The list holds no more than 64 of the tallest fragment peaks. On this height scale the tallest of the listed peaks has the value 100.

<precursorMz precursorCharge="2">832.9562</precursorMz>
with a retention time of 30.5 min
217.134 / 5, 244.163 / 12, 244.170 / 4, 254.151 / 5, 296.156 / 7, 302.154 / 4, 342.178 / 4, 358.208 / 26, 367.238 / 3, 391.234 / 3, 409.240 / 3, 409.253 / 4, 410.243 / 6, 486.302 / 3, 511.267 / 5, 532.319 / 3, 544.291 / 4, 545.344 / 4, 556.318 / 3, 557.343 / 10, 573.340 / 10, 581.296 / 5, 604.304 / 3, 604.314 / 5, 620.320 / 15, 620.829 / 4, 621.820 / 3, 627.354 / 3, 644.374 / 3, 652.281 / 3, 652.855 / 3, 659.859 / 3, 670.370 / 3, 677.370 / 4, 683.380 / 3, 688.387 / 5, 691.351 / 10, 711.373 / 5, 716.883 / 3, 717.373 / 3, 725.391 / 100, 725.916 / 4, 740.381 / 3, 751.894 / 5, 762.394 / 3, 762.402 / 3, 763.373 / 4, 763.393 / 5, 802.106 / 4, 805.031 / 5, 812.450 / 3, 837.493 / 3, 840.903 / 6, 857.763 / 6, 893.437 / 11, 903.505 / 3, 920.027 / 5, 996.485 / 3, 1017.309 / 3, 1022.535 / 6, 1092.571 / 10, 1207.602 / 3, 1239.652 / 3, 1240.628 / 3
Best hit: SKPIFAKMAFWNPK
Posterior probability: 99%
Modified residues: none
Molecular formula: C81H121N19O17S
Monoisotopic mass: 1663.8909 Da
Mass error: +4.2 ppm
Matched intensity: 62%
Bond coverage: 10 of 13
Fragment assignments: 244.16 is y2; 358.21 is y3; 544.29 is y4; 691.35 is y5; 762.39 is y6; 893.44 is y7; 511.27 is y8^2; 1092.57 is y9; 1239.65 is y10; 620.32 is y10^2; 725.39 is y12^2; 573.34 is b5; 644.37 is b6; 903.51 is b8; 711.37 is b12^2; 716.88 is y12-17^2; 296.16 is b3-17; 409.24 is b4-17; 556.32 is b5-17; 627.35 is b6-17; 545.34 is a5; 557.34 is internal PIFAK; 688.39 is internal PIFAKM

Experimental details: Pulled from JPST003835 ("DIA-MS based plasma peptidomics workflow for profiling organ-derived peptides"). Derived from Mus musculus. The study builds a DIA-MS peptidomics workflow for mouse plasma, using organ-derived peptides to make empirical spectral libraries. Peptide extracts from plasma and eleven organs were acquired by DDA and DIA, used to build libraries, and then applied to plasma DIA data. Conditions of this sample: material: pancreas; extract: endogenous peptide extract. The analysis was done without digesting the sample with a protease. The peptides were measured on timsTOF HT.